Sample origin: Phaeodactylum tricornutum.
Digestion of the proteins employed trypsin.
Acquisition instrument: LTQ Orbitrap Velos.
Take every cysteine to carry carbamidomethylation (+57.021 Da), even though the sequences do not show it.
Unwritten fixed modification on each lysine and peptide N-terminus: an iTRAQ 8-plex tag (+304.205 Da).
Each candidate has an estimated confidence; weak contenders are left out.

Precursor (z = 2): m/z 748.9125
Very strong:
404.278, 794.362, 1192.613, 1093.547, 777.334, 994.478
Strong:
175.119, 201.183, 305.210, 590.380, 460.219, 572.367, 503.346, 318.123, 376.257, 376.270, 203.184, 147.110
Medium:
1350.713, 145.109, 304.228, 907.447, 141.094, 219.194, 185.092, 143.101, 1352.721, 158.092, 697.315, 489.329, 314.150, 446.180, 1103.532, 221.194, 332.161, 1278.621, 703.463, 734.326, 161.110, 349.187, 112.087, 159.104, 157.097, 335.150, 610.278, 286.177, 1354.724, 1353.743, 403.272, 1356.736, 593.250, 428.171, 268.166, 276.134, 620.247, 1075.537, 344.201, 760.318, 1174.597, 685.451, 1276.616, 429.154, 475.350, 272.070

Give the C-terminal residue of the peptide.
Arginine, i.e. R.

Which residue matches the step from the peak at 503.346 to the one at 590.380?
Difference 87.034, in line with serine (S) (residue mass 87.032).

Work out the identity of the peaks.
y1 +R (175.119) | y2 +C (335.150) | y4 +FQ (610.278) | y5 +S (697.315) | y6 +P (794.362) | y7 +I (907.447) | y8 +S (994.478) | y9 +V (1093.547) | b1 +V (404.278) | b2 +V (503.346) | b3 +S (590.380) | b4 +I (703.463) | y1-NH3 (158.092) | y2-NH3 (318.123) | y3-NH3 (446.180) | y4-NH3 (593.250) | y6-NH3 (777.334) | y9-H2O (1075.537) | b3-H2O (572.367) | b4-H2O (685.451) | a2 (475.350) | internal PS-CO (157.097) | internal PS (185.092) | internal FQ (276.134) | internal PSF-H2O (314.150) | internal PSF (332.161) | internal PSFQ (460.219) | internal PSFQC (620.247) | immonium R-NH3 (112.087)

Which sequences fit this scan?
VVSIPSFQCR
Probability: 99%